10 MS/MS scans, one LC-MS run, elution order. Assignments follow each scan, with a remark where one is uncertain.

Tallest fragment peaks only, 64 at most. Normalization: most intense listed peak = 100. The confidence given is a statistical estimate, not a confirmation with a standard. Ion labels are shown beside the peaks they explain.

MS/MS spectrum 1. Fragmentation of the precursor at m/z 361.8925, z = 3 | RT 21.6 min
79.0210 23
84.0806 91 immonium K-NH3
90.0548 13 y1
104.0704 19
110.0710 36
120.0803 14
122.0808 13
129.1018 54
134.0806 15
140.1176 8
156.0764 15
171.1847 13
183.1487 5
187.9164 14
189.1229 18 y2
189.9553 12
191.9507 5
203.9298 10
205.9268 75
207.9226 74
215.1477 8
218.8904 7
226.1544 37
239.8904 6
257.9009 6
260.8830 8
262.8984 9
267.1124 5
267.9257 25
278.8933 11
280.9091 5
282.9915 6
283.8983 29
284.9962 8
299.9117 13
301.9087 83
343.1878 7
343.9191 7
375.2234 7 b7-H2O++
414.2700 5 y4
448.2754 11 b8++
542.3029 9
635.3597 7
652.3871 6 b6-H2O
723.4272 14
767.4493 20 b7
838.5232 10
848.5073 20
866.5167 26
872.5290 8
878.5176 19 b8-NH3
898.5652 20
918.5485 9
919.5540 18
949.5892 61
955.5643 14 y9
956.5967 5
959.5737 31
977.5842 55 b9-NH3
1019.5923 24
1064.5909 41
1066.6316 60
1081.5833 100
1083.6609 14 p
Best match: KVRGQTPKVA (prob. 90%)

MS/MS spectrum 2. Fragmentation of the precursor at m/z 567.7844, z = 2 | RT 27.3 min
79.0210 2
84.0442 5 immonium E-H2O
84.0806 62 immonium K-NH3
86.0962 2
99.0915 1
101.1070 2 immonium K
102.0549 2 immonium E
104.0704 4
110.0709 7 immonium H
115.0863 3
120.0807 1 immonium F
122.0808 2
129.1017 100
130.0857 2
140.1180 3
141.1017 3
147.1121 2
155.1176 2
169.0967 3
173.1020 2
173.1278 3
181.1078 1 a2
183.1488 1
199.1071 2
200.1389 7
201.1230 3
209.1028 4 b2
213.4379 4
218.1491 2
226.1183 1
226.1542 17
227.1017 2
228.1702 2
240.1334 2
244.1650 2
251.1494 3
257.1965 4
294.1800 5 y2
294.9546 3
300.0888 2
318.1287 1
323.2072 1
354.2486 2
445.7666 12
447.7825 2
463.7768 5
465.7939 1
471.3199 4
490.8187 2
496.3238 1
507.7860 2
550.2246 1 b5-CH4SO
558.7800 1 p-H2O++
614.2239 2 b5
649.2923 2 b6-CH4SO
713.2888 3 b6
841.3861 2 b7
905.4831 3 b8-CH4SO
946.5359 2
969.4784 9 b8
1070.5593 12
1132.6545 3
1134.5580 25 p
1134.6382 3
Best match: HAM(ox)EEVKKF (prob. 90%)

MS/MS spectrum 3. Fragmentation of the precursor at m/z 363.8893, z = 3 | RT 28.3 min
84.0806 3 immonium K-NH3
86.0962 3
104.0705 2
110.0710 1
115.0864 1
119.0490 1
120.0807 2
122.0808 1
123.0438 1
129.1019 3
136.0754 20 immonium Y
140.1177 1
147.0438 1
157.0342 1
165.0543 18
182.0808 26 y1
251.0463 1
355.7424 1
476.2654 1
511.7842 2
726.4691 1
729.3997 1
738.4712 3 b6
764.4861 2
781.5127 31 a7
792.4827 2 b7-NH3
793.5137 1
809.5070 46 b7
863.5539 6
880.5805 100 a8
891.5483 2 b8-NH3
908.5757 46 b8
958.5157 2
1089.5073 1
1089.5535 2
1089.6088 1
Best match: RTKRPVAVY (prob. 90%)

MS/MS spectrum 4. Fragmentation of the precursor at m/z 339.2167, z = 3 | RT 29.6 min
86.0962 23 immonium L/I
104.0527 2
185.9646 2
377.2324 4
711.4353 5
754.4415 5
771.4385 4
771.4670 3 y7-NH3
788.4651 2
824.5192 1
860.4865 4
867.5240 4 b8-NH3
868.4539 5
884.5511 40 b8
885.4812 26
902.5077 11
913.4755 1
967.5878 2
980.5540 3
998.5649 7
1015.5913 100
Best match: RAKATRISI (prob. 60%)

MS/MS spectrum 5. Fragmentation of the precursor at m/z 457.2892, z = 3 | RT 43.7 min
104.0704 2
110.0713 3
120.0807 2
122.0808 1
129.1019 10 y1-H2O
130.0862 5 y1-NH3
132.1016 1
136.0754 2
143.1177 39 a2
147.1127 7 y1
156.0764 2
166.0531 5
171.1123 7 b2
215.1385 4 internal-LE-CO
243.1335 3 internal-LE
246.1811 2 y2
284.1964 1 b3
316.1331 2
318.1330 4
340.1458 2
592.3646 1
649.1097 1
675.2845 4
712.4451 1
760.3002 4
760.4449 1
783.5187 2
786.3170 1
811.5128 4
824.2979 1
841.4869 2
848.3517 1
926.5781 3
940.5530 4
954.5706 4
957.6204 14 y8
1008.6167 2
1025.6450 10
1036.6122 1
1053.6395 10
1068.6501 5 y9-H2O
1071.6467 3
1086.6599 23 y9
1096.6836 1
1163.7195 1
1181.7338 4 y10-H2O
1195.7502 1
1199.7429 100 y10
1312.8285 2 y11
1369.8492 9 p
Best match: GILESKRLNLVK (prob. 99%)

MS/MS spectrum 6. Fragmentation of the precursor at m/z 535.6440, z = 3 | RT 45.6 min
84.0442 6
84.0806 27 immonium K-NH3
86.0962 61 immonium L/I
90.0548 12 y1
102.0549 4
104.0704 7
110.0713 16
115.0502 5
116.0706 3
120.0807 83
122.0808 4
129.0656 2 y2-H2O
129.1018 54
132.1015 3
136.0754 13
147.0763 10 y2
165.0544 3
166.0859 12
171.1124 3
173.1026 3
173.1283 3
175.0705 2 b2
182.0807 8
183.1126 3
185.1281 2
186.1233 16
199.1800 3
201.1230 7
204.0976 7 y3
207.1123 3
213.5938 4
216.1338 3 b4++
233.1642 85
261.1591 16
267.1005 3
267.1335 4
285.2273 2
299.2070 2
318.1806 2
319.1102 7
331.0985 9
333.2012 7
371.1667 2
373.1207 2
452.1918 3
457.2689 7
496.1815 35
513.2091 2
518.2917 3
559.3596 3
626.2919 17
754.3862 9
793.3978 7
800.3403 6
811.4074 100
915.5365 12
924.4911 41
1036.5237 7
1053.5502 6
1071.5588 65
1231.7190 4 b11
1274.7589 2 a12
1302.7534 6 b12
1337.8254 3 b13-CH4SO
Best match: SSKKLTGRLM(ox)LAVGGA (prob. 90%)

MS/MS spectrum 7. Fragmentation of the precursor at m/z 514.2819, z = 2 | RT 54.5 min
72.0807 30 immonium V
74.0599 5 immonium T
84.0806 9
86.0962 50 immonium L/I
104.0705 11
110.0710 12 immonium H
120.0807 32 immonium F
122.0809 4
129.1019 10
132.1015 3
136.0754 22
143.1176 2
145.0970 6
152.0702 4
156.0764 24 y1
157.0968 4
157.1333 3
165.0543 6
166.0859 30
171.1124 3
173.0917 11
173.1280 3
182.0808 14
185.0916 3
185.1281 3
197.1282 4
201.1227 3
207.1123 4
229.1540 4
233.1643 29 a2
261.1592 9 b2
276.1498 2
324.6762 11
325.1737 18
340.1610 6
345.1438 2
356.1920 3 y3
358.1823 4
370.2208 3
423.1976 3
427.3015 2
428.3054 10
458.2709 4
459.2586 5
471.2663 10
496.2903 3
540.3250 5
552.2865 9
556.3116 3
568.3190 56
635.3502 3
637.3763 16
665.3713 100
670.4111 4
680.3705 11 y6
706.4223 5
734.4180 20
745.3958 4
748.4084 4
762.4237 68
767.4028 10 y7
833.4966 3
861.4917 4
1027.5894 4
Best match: FISPNITVH (prob. 90%)
Probable second peptide in the scan: NSRIPPPVF [z=2] - y1 166.0859, b3 358.1823, y4 459.2586, b4 471.2663, y5 556.3116, b5 568.3190, b6 665.3713, b7 762.4237, b8 861.4917

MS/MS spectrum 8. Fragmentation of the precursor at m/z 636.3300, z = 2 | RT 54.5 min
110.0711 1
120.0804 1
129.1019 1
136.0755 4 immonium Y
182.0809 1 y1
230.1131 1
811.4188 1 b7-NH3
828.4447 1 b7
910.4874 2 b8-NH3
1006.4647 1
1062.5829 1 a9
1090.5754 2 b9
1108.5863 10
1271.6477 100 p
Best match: (pyro)-QVARAYRVYY (prob. 60%)

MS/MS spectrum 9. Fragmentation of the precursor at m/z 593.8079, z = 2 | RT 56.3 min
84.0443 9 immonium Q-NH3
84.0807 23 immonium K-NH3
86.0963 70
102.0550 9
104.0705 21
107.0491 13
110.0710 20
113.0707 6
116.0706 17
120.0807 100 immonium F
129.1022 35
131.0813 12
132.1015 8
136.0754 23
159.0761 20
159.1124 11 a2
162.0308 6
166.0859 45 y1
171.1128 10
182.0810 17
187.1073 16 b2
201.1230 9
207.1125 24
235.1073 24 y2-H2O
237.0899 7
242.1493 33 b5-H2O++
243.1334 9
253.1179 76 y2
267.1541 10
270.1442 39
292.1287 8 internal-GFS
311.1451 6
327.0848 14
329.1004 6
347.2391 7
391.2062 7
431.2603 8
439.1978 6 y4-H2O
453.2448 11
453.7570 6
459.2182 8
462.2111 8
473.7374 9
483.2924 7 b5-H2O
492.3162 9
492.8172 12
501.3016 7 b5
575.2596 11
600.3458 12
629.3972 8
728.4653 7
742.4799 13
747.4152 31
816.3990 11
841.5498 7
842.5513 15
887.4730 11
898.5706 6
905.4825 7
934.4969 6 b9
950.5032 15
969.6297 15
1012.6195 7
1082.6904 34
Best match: VSKSVTQGFSF (prob. 90%)

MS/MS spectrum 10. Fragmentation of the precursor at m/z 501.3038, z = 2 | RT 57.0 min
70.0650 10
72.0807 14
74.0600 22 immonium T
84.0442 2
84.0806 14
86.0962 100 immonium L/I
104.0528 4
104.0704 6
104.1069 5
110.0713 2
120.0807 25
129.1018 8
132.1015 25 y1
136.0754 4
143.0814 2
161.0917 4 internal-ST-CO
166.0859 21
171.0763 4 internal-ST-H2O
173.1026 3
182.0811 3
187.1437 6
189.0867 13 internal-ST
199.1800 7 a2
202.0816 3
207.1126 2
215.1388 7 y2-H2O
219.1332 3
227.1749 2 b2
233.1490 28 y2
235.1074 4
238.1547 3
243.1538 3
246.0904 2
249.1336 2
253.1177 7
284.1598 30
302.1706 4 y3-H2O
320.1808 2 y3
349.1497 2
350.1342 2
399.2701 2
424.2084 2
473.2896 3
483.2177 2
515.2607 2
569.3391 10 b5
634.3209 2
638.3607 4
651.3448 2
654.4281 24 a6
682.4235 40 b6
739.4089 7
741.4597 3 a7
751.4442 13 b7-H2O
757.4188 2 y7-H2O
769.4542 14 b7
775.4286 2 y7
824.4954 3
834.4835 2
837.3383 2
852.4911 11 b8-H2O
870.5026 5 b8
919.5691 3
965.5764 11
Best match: IIRDALSTL (prob. 99%)

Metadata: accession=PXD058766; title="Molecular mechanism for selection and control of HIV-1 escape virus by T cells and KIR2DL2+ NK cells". The study's record names Homo sapiens and Human immunodeficiency virus 1. The sample: strain: CD4.221-C*12:02; material: B lymphoblastoid cells; treatment: HIV-1 NL4-3 infection; genotype: virus wild type; time: 3 days post infection; extract: HLA class I peptides (W6/32 immunoprecipitation); fraction: odd fraction pool. No protease step here; the peptides were measured undigested. Acquisition instrument: Q Exactive HF.